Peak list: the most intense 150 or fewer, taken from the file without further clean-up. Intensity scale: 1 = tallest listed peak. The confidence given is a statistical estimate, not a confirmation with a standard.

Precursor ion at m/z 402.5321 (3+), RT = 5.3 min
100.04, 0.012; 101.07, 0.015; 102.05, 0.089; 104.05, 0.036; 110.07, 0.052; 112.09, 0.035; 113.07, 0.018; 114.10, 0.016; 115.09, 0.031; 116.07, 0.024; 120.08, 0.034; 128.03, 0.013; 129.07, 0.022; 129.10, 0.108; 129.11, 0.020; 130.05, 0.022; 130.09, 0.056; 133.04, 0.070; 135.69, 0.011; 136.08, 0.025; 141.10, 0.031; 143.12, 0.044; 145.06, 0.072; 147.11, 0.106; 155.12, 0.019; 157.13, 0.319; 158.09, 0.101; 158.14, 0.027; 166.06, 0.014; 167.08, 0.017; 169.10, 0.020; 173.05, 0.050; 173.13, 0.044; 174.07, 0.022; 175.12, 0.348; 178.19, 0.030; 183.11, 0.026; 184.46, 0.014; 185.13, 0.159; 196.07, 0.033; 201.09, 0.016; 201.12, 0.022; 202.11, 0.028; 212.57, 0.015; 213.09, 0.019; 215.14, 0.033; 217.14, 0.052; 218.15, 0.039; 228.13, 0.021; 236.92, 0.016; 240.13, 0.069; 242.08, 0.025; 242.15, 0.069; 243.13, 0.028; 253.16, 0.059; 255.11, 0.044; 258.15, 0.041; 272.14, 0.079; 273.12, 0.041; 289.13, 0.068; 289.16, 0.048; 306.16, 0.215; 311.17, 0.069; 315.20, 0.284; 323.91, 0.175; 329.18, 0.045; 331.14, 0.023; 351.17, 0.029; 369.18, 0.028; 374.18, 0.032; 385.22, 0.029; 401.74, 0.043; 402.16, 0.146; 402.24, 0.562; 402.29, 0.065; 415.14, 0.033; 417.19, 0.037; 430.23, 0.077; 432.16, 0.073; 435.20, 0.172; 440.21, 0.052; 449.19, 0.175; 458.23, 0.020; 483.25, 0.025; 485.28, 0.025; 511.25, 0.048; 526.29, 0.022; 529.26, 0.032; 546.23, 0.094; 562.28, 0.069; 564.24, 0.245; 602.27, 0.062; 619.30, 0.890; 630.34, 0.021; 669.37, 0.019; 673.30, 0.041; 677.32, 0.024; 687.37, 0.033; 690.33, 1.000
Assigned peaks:
175.12	y(1)
306.16	y(2)
435.20	y(3)
564.24	y(4)
677.32	y(5)
258.15	b(2)
458.23	b(4)
529.26	b(5)
158.09	y(1)-NH3
289.13	y(2)-NH3
417.19	y(3)-H2O
546.23	y(4)-H2O
240.13	b(2)-H2O
369.18	b(3)-H2O
440.21	b(4)-H2O
511.25	b(5)-H2O
102.05	a(1)
430.23	a(4)
311.17	int(KEA-H2O)
329.18	int(KEA)
104.05	immonium M
112.09	immonium R-NH3
Top candidate: EKEAALEEMR, 98%
Modified residues: none | Molecular formula: C49H84N14O19S | Theoretical neutral mass: 1204.5758 Da | Error: -1.1 ppm | Explained intensity: 24% | Bond coverage: 7 of 9 | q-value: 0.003 | Measured neutral mass: 1204.574 Da | Stretches of unproven order: E1-K2, E3-A4

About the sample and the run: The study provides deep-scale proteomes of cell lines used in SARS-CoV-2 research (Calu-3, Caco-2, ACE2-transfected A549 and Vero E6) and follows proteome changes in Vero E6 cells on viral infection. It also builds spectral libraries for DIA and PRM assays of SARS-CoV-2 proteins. Digest: trypsin. MS used: Orbitrap Fusion Lumos.